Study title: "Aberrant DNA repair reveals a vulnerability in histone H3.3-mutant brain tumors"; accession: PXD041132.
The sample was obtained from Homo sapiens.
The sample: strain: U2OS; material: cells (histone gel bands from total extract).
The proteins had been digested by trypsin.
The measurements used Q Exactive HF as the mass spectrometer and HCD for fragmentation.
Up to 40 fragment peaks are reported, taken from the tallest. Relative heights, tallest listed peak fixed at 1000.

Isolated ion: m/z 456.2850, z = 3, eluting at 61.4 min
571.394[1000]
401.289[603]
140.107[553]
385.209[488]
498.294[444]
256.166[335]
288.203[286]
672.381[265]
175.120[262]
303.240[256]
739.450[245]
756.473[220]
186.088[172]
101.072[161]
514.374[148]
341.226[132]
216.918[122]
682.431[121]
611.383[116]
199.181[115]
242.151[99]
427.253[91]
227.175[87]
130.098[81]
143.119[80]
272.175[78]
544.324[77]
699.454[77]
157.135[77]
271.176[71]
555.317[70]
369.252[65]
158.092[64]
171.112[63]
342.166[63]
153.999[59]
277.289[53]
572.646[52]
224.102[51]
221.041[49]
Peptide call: AK(+56.03)ELLGQGLLLR (90%)
Modifications: propionylation on K2
Molecular formula: C62H111N17O17
Error: -0.9 ppm
Share of listed intensity explained: 69%
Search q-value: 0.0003
Precursor neutral mass: 1365.833 Da
Peaks accounted for:
  571.394 y5
  401.289 y3
  385.209 b3
  498.294 b4
  256.166 b2
  288.203 y2
  175.120 y1
  739.450 y7-NH3
  756.473 y7
  186.088 int. GQ
  101.072 imm Q
  514.374 y4
  682.431 y6-NH3
  611.383 b5
  199.181 int. LL-CO
  227.175 int. LL
  143.119 int. LG-CO
  699.454 y6
  271.176 y2-NH3
  158.092 y1-NH3
  171.112 int. LG